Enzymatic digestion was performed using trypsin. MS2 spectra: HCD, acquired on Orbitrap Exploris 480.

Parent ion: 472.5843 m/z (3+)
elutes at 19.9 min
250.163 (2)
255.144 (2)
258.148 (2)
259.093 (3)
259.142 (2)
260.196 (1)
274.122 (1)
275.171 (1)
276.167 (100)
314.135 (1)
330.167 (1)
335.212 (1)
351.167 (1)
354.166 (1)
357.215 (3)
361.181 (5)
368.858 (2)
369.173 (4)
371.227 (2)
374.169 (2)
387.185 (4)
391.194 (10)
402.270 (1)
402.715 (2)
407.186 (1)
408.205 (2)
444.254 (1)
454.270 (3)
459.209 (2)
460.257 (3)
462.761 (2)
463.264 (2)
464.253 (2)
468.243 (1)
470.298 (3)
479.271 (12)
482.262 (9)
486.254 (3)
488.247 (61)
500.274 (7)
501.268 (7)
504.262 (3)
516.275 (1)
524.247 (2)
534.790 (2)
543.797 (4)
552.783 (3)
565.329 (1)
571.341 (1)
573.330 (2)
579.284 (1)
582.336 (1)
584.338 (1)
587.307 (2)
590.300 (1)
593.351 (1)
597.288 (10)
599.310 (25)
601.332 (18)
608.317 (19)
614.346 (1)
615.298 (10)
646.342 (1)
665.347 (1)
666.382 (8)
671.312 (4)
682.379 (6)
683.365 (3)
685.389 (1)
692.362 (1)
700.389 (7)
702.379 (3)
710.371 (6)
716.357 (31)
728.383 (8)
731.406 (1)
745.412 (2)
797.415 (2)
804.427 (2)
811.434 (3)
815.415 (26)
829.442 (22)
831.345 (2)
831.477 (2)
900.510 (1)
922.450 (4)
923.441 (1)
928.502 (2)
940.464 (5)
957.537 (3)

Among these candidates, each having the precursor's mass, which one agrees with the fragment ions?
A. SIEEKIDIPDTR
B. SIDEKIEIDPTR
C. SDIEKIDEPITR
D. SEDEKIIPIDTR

The answer is A. For the b and y ions, the match counts are 16 for A, 7 for B, 1 for C and 5 for D.

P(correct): 0.99
Peak identities: 276.167: y2 +TR, 391.194: y3 +D, 488.247: y4 +P, 601.332: y5 +I, 716.357: y6 +D, 829.442: y7 +I, 957.537: y8 +K, 479.271: y8++, 543.797: y9++ +E, 608.317: y10++ +E, 330.167: b3 +SIE, 459.209: b4 +E, 587.307: b5 +K, 700.389: b6 +I, 815.415: b7 +D, 928.502: b8 +I, 259.142: y2-NH3, 374.169: y3-NH3, 811.434: y7-H2O, 534.790: y9-H2O++, 599.310: y10-H2O++, 682.379: b6-H2O, 683.365: b6-NH3, 900.510: a8, 259.093: internal EE, 314.135: internal PDT, 357.215: internal KID, 371.227: internal EKI, 387.185: internal EEK, 470.298: internal KIDI, 486.254: internal EKID, 500.274: internal IEEK